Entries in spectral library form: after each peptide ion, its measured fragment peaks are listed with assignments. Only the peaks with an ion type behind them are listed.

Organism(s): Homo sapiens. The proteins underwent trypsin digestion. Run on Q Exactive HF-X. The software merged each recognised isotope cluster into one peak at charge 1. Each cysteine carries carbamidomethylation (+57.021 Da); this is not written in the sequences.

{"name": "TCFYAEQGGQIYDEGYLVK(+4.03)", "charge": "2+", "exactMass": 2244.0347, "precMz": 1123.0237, "mzs": [262.087,283.146,308.109,311.139,363.292,409.157,471.168,526.359,542.205,544.222,572.221,583.375,625.244,643.255,712.419,772.297,827.443,990.511,1103.598,1231.660,1288.677,1345.699,1455.751,1456.733,1473.755,1584.771,1602.791,1673.819,1836.910], "intensities": [65,11,7,10,9,55,11,7,7,11,10,16,12,7,20,8,20,59,22,7,36,100,9,37,17,10,40,37,13], "annotation": ["b2","FY-CO internal","CF internal","FY internal","y3","b3","CFY internal","y4","CFYA internal","a4","b4","y5","b5-H2O","b5","y6","b6","y7","y8","y9","y10","y11","y12","y13-H2O","y13-NH3","y13","y14-H2O","y14","y15","y16"]}
Confidence in the match: near certain